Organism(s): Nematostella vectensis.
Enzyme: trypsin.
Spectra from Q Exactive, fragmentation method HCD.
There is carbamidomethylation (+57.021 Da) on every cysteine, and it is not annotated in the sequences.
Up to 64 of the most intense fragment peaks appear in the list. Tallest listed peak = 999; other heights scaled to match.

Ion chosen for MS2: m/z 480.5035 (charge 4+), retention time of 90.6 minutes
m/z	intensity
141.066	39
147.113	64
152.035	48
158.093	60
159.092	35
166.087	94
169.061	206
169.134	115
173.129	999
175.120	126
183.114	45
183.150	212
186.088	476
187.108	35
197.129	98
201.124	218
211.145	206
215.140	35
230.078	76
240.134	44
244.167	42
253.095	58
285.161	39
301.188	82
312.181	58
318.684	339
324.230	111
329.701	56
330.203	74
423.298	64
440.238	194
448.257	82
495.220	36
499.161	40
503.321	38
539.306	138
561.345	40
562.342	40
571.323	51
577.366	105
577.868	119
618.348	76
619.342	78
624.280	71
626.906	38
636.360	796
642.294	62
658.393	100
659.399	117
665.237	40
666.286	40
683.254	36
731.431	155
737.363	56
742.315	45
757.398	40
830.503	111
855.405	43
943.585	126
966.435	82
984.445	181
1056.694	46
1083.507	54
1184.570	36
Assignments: 175.120 [y(1)], 312.181 [y(2)], 440.238 [y(3)], 539.306 [y(4)], 636.360 [y(5)], 318.684 [y(5)²⁺], 201.124 [b(2)], 1184.570 [b(10)], 158.093 [y(1)-NH3], 183.114 [b(2)-H2O], 173.129 [a(2)], 169.134 [int(VP-CO)], 197.129 [int(VP)], 230.078 [int(ND)], 253.095 [int(DH)], 495.220 [int(ELDH)]
Candidate sequences:
1. TVELDHFLNDVPVQHR (prob. 90%)
Precursor error: +7.9 ppm
Matched intensity: 45%
Backbone bonds with an ion: 7 of 15
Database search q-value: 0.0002
Source protein: Gelsolin-like domain-containing protein (NEMVEDRAFT_v1g98476, A7RZ88)
Organism: Nematostella vectensis
Order taken from the database: T1-V2, E3-D10